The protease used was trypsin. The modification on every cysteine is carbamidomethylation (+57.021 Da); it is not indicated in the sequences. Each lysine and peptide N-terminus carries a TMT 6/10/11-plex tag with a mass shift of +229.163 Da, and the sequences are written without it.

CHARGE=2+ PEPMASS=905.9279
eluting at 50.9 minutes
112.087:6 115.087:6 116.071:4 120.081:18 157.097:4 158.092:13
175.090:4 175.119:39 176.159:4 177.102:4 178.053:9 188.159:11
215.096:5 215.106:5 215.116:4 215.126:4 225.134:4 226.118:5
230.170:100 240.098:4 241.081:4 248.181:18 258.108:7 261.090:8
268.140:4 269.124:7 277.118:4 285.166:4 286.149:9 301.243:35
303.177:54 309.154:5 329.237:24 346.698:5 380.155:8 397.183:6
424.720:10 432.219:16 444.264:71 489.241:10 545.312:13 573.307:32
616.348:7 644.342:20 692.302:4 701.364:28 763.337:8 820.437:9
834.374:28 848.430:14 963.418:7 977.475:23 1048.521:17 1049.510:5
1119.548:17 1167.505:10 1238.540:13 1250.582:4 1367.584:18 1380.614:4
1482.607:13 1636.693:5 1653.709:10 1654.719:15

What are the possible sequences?
1. VDEAGFEAAMEEQR (99%)

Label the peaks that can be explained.
175.119  y1
303.177  y2
432.219  y3
692.302  y5
763.337  y6
834.374  y7
963.418  y8
1167.505  y10
1238.540  y11
1367.584  y12
1482.607  y13
329.237  b1
444.264  b2
573.307  b3
644.342  b4
701.364  b5
848.430  b6
977.475  b7
1048.521  b8
1119.548  b9
1250.582  b10
158.092  y1-NH3
285.166  y2-H2O
286.149  y2-NH3
301.243  a1
545.312  a3
616.348  a4
820.437  a6
240.098  int EQ-H2O
258.108  int EQ
261.090  int ME
277.118  int FE
112.087  imm(R-NH3)
120.081  imm(F)
230.170  cleaved tag

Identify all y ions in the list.
y1, y2, y3, y5, y6, y7, y8, y10, y11, y12 and y13.

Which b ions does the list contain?
b1, b2, b3, b4, b5, b6, b7, b8, b9 and b10.